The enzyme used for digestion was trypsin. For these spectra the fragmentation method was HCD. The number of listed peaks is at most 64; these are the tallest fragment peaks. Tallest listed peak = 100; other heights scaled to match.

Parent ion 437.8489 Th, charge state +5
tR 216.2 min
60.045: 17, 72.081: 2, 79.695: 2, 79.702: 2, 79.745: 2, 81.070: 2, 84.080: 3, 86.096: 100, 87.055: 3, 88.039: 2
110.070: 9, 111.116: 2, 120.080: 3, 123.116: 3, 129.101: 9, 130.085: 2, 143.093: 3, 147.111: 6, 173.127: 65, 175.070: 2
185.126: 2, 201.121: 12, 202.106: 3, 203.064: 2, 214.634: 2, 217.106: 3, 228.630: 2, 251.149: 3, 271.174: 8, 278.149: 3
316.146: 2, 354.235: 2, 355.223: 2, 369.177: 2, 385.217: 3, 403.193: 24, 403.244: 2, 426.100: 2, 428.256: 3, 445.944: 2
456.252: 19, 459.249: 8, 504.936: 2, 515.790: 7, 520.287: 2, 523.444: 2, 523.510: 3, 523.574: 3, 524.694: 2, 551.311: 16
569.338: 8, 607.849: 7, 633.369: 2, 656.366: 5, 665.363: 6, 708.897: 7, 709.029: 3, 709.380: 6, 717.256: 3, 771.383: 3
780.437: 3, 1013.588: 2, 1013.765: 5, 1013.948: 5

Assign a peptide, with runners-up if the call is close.
SILRDALSDLALHFLNKMK (confidence 0.99)

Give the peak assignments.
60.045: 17 a1, 72.081: 2 unassigned, 79.695: 2 unassigned, 79.702: 2 unassigned, 79.745: 2 unassigned, 81.070: 2 unassigned, 84.080: 3 immonium K-NH3, 86.096: 100 immonium L/I, 87.055: 3 immonium N, 88.039: 2 immonium D
110.070: 9 immonium H, 111.116: 2 unassigned, 120.080: 3 immonium F, 123.116: 3 unassigned, 129.101: 9 y1-H2O, 130.085: 2 y1-NH3, 143.093: 3 unassigned, 147.111: 6 y1, 173.127: 65 a2, 175.070: 2 internal-SD-CO
185.126: 2 internal-AL, 201.121: 12 b2, 202.106: 3 unassigned, 203.064: 2 internal-SD, 214.634: 2 unassigned, 217.106: 3 unassigned, 228.630: 2 unassigned, 251.149: 3 internal-LH, 271.174: 8 unassigned, 278.149: 3 y2
316.146: 2 internal-LSD, 354.235: 2 unassigned, 355.223: 2 unassigned, 369.177: 2 unassigned, 385.217: 3 internal-LRD, 403.193: 24 unassigned, 403.244: 2 unassigned, 426.100: 2 unassigned, 428.256: 3 unassigned, 445.944: 2 unassigned
456.252: 19 internal-LRDA, 459.249: 8 y7(2+), 504.936: 2 unassigned, 515.790: 7 y8(2+), 520.287: 2 y4, 523.444: 2 unassigned, 523.510: 3 unassigned, 523.574: 3 unassigned, 524.694: 2 unassigned, 551.311: 16 y9(2+)
569.338: 8 unassigned, 607.849: 7 y10(2+), 633.369: 2 y5, 656.366: 5 b6, 665.363: 6 y11(2+), 708.897: 7 unassigned, 709.029: 3 unassigned, 709.380: 6 unassigned, 717.256: 3 unassigned, 771.383: 3 unassigned
780.437: 3 y6, 1013.588: 2 unassigned, 1013.765: 5 unassigned, 1013.948: 5 unassigned

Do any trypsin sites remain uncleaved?
It contains 2, located after R4 and K17.

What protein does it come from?
T-complex protein 1 subunit delta (CCT4, P50991), residues 303 to 321.

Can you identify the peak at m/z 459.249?
It is y7(2+) at m/z 459.249: the last 7 residues (HFLNKMK), charge 2+.

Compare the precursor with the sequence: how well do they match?
The theoretical value, m/z 437.8491, yields a relative error of -0.4 ppm.